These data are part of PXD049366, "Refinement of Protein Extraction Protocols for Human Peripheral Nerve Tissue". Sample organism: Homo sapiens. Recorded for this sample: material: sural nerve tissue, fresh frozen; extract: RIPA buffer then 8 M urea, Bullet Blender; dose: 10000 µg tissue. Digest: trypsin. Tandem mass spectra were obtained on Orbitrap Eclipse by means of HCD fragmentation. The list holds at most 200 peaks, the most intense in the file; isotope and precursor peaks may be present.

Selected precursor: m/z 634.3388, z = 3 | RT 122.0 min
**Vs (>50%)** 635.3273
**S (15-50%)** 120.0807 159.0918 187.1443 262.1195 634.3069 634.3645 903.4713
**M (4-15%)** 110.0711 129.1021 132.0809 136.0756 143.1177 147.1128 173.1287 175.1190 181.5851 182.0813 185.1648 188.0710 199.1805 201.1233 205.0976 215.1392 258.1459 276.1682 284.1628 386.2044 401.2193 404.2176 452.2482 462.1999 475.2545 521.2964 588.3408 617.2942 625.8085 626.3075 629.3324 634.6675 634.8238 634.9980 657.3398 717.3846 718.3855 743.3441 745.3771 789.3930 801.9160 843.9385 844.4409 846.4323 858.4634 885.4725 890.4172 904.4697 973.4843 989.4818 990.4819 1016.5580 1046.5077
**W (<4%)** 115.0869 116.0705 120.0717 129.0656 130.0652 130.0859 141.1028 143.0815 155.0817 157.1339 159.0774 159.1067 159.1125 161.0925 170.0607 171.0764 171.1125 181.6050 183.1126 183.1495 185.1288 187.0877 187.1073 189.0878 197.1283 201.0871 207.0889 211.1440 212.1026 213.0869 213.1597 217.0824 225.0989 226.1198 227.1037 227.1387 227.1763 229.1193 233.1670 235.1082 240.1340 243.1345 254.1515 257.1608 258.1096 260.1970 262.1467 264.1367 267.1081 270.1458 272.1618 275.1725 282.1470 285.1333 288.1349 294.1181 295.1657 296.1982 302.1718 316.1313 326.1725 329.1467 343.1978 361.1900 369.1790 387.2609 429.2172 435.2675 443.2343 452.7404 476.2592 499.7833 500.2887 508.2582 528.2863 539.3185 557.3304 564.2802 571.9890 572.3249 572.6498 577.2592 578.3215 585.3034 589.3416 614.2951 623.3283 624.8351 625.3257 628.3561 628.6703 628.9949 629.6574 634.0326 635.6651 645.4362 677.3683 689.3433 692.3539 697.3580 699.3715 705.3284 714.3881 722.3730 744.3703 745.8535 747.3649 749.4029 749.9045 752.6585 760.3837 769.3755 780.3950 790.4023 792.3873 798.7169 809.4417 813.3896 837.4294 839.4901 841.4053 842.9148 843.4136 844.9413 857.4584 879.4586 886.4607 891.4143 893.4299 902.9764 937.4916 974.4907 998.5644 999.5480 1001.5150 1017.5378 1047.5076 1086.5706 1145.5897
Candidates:
- TLSLAAAQELWELAEQK [very strong, 99%]
Calculated monoisotopic mass: 1899.9942 Da
Mass error: +0.2 ppm
Intensity explained: 23%
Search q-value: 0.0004
Source protein: Biliverdin reductase A (BLVRA, P53004)
Protein positions: 101-117
Observed mass: 1899.995 Da
Specificity: one end was not made by the enzyme
Stretches of unproven order: T1-L2, L4-A6
Matched peaks: y(1)-H2O (129.1021), y(1)-NH3 (130.0859), y(1) (147.1128), imm(W) (159.0918), a(2) (187.1443), b(2)-H2O (197.1283), b(2) (215.1392), SLA-H2O internal (254.1515), y(2)-H2O (257.1608), y(2)-NH3 (258.1459), SLA internal (272.1618), y(2) (275.1725), b(3)-H2O (284.1628), b(3) (302.1718), AQE internal (329.1467), SLAA internal (343.1978), y(3)-H2O (386.2044), y(3) (404.2176), ELW internal (429.2172), y(7)-H2O^2+ (443.2343), y(4) (475.2545), y(4) iso1 (476.2592), b(6)-H2O (539.3185), b(6) (557.3304), y(9)-H2O^2+ (564.2802), y(5) (588.3408), y(5) iso1 (589.3416), b(7) (628.3561), p-NH3^3+ (628.6703), y(6)-H2O (699.3715), y(6) (717.3846), y(6) iso1 (718.3855), y(15)^2+ (843.9385), y(15)^2+ iso1 (844.4409), y(15)^2+ iso2 (844.9413), b(9) (885.4725), y(7) (903.4713), y(7) iso1 (904.4697), b(10) (998.5644), y(8) (1016.5580), y(9) (1145.5897)